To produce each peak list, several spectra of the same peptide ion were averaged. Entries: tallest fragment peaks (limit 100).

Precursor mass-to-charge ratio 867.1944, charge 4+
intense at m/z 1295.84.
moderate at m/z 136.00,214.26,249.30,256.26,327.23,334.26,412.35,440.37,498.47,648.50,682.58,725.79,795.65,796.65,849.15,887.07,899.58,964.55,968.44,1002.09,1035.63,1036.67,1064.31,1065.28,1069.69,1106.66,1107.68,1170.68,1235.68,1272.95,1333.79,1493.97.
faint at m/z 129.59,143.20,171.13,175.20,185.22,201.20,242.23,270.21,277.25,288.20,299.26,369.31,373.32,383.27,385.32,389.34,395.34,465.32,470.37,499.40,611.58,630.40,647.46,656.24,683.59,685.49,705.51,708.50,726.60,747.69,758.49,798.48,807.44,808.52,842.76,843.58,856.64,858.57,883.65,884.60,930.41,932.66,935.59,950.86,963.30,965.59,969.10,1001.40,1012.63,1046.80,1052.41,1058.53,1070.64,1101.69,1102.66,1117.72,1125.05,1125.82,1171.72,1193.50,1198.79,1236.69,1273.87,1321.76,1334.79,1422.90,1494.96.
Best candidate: YLGMVNMIGTHFEENHVATGFANHLAIPILR (0.99)
Chemical formula: C157H241N43O42S2; Monoisotopic mass: 3464.7486 Da; Explained intensity: 34%
Peaks accounted for:
- 136.00: immonium Y
- 175.20: y1
- 201.20: y3^2
- 249.30: a2
- 270.21: y2-H2O
- 277.25: b2
- 288.20: y2
- 334.26: b3
- 383.27: y3-H2O
- 465.32: b4
- 498.47: y4
- 499.40: y4 iso1
- 611.58: y5
- 682.58: y6
- 683.59: y6 iso1
- 747.69: b13^2 or y14^2
- 795.65: y7
- 849.15: y23^3
- 856.64: y16-H2O^2
- 932.66: y8
- 968.44: y26^3
- 1001.40: y27^3
- 1046.80: y9
- 1064.31: y29^3 or b19-H2O^2
- 1101.69: b20^2 or y30^3
- 1117.72: y10
- 1272.95: y23^2
- 1321.76: y12
- 1422.90: y13
- 1493.97: y14
- 1494.96: y14 iso1

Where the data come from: Taxonomy: Zea mays. Method used for fragmentation: HCD. The fragment scans are low resolution (about ±0.5 m/z).